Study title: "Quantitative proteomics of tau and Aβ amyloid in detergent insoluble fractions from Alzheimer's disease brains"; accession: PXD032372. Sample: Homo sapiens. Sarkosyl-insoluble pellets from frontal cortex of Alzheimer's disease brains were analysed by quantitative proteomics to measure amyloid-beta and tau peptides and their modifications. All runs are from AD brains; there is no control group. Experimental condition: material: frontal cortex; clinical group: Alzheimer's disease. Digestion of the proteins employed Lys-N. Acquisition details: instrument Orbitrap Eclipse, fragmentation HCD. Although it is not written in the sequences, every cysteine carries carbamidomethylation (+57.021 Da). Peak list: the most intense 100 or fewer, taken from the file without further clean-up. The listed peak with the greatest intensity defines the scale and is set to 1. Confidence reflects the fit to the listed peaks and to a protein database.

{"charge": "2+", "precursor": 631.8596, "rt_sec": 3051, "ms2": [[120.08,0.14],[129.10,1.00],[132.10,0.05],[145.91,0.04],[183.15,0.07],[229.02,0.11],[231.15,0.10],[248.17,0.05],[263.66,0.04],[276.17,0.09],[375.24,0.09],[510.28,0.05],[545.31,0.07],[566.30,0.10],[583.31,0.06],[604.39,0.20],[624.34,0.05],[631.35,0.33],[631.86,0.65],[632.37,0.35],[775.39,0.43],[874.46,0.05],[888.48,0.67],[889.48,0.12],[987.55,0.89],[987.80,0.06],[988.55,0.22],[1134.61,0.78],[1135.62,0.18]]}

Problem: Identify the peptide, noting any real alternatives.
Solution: KFVLTEREGAL
P(correct): 99%
Other contenders: nothing close

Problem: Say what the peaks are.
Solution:
120.08: F immonium
132.10: y1+
248.17: a2+
276.17: b2+
375.24: b3+
545.31: y5+
566.30: b10++
631.86: precursor++
775.39: y7+
888.48: y8+
889.48: y8+ 13C
987.55: y9+
988.55: y9+ 13C
1134.61: y10+
1135.62: y10+ 13C

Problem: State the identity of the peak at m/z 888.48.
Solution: m/z: 888.48 | Ion: y8+ | Description: the last 8 residues (LTEREGAL), charge 1+

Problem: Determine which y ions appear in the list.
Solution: y1, y5, y7, y8, y9 and y10.